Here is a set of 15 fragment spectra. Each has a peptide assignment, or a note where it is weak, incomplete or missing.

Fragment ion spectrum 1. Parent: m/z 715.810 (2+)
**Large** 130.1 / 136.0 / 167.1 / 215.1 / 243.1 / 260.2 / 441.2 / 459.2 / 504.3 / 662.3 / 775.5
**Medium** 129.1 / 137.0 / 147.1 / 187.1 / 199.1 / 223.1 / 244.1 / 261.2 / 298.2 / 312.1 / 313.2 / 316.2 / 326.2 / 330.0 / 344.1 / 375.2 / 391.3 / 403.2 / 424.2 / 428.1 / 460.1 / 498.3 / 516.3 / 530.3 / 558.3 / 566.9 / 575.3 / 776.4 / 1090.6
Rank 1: (+42.01)-S(+79.97)MTDVLSAEDIK, good; alternatively (+42.01)-SMT(+79.97)DVLSAEDIK, speculative
The fragments leave the site open.
Theoretical neutral mass: 1429.6048 Da | Intensity explained: 45%
Ion assignments, assuming the first: 129.1 [y1-H2O] | 130.1 [y1-NH3] | 147.1 [y1] | 243.1 [b2-H3PO4] | 260.2 [y2] | 344.1 [b3-H3PO4] | 375.2 [y3] | 424.2 [b3-H2O] | 459.2 [b4-H3PO4] | 460.1 [b4-H3PO4 M+1] | 504.3 [y4] | 558.3 [b5-H3PO4 or y5-NH3] | 575.3 [y5] | 662.3 [y6] | 775.5 [y7] | 776.4 [y7 M+1] | 1090.6 [y10]

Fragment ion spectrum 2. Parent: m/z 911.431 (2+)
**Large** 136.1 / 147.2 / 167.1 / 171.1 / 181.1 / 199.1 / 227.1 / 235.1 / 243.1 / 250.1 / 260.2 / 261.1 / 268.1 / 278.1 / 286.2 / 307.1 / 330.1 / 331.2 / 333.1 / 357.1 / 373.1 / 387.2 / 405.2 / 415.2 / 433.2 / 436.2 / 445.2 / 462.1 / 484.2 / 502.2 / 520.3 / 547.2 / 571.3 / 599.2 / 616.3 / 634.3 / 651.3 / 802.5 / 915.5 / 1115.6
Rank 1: unassigned

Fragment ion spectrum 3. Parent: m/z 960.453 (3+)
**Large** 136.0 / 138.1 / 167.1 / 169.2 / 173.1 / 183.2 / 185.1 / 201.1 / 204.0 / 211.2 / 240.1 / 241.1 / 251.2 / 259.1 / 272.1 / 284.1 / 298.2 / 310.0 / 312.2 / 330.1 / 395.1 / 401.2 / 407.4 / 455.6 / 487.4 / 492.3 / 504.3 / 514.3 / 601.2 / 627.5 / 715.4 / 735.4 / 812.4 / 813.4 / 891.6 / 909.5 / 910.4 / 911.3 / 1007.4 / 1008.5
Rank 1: unknown

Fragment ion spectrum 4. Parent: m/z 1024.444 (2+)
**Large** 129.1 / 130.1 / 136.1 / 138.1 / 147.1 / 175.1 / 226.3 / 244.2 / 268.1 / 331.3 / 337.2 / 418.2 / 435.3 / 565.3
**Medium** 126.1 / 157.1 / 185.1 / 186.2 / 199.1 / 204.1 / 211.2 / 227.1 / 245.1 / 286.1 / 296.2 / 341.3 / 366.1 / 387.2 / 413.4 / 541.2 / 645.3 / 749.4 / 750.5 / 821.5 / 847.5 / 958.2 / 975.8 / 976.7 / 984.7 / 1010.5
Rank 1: (-17.03)-QRS(+79.97)PLSDYMNLDFSSPK, firm
Theoretical neutral mass: 2046.8758 Da | Intensity explained: 51%
Ion assignments: 129.1 [y1-H2O] | 136.1 [imm. Y] | 147.1 [y1] | 226.3 [y2-H2O] | 244.2 [y2] | 268.1 [b2] | 331.3 [y3] | 337.2 [b3-H3PO4] | 418.2 [y4] | 435.3 [b3] | 565.3 [y5] | 645.3 [b5] | 749.4 [b7-H3PO4] | 1010.5 [b8]

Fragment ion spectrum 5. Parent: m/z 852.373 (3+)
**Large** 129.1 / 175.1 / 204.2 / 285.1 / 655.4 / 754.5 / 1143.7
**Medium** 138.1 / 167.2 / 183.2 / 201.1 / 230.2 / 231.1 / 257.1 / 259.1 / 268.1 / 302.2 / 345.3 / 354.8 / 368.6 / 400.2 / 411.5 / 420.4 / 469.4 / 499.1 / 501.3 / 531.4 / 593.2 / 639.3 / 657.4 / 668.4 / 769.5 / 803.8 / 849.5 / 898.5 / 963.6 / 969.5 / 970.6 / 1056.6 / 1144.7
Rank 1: FHDTSS(+79.97)PLM(+15.99)ATQSSAETHWAVR, tentative; alternatively FHDTS(+79.97)SPLM(+15.99)ATQSSAETHWAVR, speculative; alternatively FHDT(+79.97)SSPLM(+15.99)ATQSSAETHWAVR, speculative
The fragments leave the site open.
Ion assignments, assuming the first: 175.1 [y1] | 201.1 [b3 2+] | 257.1 [a2 or y2-NH3] | 285.1 [b2] | 345.3 [y3] | 400.2 [b3] | 501.3 [b4] | 531.4 [y4] | 668.4 [y5] | 754.5 [b7-H3PO4] | 769.5 [y6] | 803.8 [y21 3+] | 898.5 [y7] | 969.5 [y8] | 970.6 [y8 M+1] | 1056.6 [y9] | 1143.7 [y10] | 1144.7 [y10 M+1]

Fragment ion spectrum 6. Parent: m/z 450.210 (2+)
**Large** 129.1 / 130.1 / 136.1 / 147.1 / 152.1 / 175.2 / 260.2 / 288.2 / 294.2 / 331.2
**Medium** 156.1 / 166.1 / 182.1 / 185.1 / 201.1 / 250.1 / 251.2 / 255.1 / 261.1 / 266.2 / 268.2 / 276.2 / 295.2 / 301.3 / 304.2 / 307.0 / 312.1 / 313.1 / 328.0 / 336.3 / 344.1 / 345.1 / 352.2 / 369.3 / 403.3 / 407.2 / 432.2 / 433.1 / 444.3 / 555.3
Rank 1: not identified

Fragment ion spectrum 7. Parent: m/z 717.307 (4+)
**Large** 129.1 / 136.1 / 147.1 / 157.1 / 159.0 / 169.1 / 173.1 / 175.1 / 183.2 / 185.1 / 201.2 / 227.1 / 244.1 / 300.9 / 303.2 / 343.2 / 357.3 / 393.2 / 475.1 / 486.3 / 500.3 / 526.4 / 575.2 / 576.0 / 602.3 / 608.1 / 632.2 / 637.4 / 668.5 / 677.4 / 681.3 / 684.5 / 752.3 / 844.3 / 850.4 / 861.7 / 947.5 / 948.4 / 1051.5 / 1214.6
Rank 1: unidentified

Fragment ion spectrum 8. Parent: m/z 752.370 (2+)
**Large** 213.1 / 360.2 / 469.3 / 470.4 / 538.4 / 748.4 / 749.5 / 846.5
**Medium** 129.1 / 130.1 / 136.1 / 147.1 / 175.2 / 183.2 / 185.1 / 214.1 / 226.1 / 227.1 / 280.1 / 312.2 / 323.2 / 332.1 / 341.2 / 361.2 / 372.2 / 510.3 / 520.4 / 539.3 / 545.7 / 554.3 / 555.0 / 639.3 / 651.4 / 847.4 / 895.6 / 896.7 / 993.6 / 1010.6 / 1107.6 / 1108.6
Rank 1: (-18.01)-ESVPDFPLS(+79.97)PPKK via the M+1 peak, firm
Theoretical neutral mass: 1501.7218 Da | Intensity explained: 49%
Ion assignments: 129.1 [y1-H2O] | 147.1 [y1] | 280.1 [b3-H2O] | 372.2 [y3] | 469.3 [y4] | 470.4 [y4 M+1] | 510.3 [b5] | 538.4 [y5-H3PO4] | 539.3 [y5-H3PO4 M+1] | 555.0 [y9 2+] | 639.3 [b6-H2O] | 651.4 [y6-H3PO4] | 748.4 [y7-H3PO4] | 846.5 [y7] | 847.4 [y7 M+1] | 895.6 [y8-H3PO4] | 993.6 [y8] | 1010.6 [y9-H3PO4] | 1107.6 [y10-H3PO4] | 1108.6 [y9]

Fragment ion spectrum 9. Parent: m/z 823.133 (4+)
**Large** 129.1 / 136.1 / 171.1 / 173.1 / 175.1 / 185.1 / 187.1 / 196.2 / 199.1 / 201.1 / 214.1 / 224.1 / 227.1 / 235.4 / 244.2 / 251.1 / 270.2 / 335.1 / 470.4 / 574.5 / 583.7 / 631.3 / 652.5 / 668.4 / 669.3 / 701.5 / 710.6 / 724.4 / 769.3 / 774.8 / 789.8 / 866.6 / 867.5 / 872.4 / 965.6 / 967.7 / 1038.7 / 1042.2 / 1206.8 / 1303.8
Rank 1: unknown

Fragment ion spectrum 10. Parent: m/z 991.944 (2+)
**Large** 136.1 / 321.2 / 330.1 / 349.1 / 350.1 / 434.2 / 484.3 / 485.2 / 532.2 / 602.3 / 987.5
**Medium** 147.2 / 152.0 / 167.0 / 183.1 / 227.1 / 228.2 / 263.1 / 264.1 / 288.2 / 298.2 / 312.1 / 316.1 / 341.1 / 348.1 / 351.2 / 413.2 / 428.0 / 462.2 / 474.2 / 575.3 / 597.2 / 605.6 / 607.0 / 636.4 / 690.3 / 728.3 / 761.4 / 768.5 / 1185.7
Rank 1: (-17.03)-QAS(+79.97)PLGT(+79.97)PTPEADTTLLK, good
Theoretical neutral mass: 1981.8687 Da | Intensity explained: 34%
Ion assignments: 147.2 [y1] | 183.1 [b2] | 349.1 [b4-H3PO4] | 462.2 [b5-H3PO4] | 474.2 [y4] | 532.2 [a5] | 575.3 [y5] | 690.3 [y6] | 761.4 [y7] | 987.5 [y9] | 1185.7 [y11]

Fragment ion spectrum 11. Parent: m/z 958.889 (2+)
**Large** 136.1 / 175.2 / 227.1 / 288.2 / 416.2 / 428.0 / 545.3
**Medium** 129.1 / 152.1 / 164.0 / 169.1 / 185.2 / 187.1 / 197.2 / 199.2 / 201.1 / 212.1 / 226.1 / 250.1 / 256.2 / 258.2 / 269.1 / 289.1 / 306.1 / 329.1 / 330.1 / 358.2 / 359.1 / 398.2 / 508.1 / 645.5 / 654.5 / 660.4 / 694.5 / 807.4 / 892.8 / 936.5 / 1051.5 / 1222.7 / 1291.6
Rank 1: (+42.01)-SGNNLS(+79.97)GNDEFDEQLR, good; alternatively (+42.01)-S(+79.97)GNNLSGNDEFDEQLR, speculative
The fragments leave the site open.
Theoretical neutral mass: 1915.7585 Da | Intensity explained: 32%
Ion assignments, assuming the first: 169.1 [b2-H2O] | 175.2 [y1] | 187.1 [b2] | 288.2 [y2] | 398.2 [y3-H2O or b4-NH3] | 416.2 [y3] | 545.3 [y4] | 660.4 [y5] | 807.4 [y6] | 936.5 [y7] | 1051.5 [y8] | 1222.7 [y10] | 1291.6 [y11-H3PO4]

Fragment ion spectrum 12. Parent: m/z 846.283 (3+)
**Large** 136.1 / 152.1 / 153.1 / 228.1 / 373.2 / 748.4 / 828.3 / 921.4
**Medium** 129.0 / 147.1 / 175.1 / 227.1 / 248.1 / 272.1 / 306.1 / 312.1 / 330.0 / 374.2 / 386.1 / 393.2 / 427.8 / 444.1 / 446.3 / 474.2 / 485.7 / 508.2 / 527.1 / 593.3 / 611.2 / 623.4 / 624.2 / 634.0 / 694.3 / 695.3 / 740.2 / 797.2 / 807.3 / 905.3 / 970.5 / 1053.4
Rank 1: (+42.01)-MYHHEDDTNSDMNS(+79.97)DDDMSR, firm
Theoretical neutral mass: 2535.8250 Da | Intensity explained: 46%
Ion assignments: 136.1 [imm. Y] | 175.1 [y1] | 306.1 [b4 2+] | 312.1 [y5 2+] | 393.2 [y3] | 446.3 [a3] | 474.2 [b3] | 485.7 [b7 2+] | 508.2 [y4] | 593.3 [b9 2+ or b4-H2O] | 611.2 [b4] | 623.4 [y5] | 694.3 [b11 2+] | 740.2 [b5] | 807.3 [y7-H3PO4] | 905.3 [y7] | 921.4 [y8-H3PO4] | 970.5 [b7] | 1053.4 [b8-H2O]

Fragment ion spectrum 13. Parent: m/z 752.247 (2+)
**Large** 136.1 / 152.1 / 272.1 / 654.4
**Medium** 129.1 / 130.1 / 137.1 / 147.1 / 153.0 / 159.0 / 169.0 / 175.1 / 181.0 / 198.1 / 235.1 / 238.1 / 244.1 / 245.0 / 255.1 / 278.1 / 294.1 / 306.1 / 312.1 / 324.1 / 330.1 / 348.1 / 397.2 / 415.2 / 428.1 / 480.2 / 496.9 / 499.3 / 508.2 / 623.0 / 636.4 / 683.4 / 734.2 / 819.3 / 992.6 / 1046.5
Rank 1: unassigned

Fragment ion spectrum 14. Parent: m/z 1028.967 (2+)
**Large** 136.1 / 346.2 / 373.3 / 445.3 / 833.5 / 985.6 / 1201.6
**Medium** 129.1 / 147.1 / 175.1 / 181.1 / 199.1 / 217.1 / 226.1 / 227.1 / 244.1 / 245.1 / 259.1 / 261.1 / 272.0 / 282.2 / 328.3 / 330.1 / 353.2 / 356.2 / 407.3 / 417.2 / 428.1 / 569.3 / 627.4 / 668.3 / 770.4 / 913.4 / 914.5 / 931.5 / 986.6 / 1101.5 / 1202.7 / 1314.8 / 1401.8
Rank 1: S(+79.97)M(+15.99)EVLSITDAGSGGSPVPTR, firm
Theoretical neutral mass: 2055.9184 Da | Intensity explained: 43%
Ion assignments: 175.1 [y1] | 217.1 [b2-H3PO4] | 259.1 [y2-NH3] | 346.2 [b3-H3PO4] | 356.2 [y3-NH3] | 373.3 [y3] | 445.3 [b4-H3PO4] | 569.3 [y5] | 770.4 [y8] | 914.5 [y10] | 985.6 [y11] | 986.6 [y11 M+1] | 1201.6 [y13] | 1202.7 [y13 M+1] | 1314.8 [y14] | 1401.8 [y15]

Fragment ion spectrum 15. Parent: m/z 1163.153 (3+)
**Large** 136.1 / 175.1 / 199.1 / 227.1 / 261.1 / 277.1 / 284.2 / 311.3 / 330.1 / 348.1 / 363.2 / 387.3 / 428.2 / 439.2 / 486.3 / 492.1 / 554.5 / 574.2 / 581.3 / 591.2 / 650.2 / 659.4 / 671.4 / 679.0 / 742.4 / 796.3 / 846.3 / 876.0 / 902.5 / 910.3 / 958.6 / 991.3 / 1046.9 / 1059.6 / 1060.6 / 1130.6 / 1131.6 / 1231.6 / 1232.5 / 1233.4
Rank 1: no reliable match

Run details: Species of origin: Mus musculus. The mass spectrometer used for acquisition was Orbitrap Fusion Lumos. MS2 resolution: low (0.5 m/z tolerance).